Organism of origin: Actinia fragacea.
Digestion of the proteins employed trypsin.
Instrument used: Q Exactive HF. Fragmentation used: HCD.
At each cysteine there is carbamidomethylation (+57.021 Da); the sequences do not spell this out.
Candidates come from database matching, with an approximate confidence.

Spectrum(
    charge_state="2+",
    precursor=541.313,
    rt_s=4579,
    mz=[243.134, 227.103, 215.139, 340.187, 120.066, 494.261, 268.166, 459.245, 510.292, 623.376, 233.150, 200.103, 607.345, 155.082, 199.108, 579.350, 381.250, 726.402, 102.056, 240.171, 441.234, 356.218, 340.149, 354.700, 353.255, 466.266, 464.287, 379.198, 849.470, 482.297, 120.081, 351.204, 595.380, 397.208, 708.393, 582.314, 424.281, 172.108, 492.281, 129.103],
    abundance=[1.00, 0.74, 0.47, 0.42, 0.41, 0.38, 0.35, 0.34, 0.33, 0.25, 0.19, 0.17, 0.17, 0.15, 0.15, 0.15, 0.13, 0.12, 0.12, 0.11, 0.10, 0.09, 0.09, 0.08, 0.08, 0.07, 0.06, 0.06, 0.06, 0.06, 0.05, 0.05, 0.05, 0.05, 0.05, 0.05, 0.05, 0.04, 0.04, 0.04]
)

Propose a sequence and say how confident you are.
LEIPGLPELT
Probability: 0.99
Competing matches: none close

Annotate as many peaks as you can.
m/z 102.056: y1-H2O
m/z 120.066: y1
m/z 155.082: int PG
m/z 199.108: int PE-CO
m/z 215.139: a2
m/z 227.103: int PE
m/z 233.150: y2
m/z 243.134: b2
m/z 268.166: int IPG
m/z 340.187: int EIP
m/z 356.218: b3
m/z 381.250: int IPGL
m/z 397.208: int EIPG
m/z 441.234: y4-H2O
m/z 459.245: y4
m/z 482.297: a5
m/z 492.281: b5-H2O
m/z 494.261: int PGLPE
m/z 510.292: b5
m/z 595.380: a6
m/z 607.345: int PGLPEL
m/z 623.376: b6
m/z 708.393: y7-H2O
m/z 726.402: y7
m/z 849.470: b8